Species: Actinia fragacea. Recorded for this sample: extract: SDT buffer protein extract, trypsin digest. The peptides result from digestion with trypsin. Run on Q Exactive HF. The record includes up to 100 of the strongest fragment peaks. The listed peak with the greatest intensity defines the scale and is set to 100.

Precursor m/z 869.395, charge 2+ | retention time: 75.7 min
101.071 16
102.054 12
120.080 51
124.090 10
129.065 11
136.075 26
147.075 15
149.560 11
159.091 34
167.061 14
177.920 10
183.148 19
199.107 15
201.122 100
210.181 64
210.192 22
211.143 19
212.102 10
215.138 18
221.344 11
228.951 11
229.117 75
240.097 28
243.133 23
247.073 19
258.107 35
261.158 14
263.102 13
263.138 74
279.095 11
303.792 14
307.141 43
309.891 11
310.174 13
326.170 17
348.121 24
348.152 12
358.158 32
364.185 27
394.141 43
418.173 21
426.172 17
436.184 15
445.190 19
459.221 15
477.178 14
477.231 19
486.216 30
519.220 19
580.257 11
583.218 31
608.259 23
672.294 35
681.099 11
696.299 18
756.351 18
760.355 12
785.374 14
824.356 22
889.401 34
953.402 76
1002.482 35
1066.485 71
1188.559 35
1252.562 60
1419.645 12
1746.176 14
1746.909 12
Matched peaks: 307.141 is y2, 436.184 is y3, 583.218 is y4, 696.299 is y5, 824.356 is y6, 953.402 is y7, 1066.485 is y8, 1252.562 is y9, 229.117 is b2, 358.158 is b3, 486.216 is b4, 672.294 is b5, 785.374 is b6, 418.173 is y3-H2O, 519.220 is y4-CH4SO, 760.355 is y6-CH4SO, 889.401 is y7-CH4SO, 1002.482 is y8-CH4SO, 1188.559 is y9-CH4SO, 201.122 is a2, 101.071 is imm Q, 102.054 is imm E, 159.091 is imm W
Top hit: DLEQWIEQLM[Oxidation]EC[Carbamidomethyl]K, very high, 99%
Formula: C74H116N18O26S2
Monoisotopic mass: 1736.7750 Da
Intensity explained: 48%
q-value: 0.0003
From protein: Serine/threonine-protein phosphatase (LOC116308487, A0A6P8J538)
Location: 10-22
Order taken from the database: D1-L2, C12-K13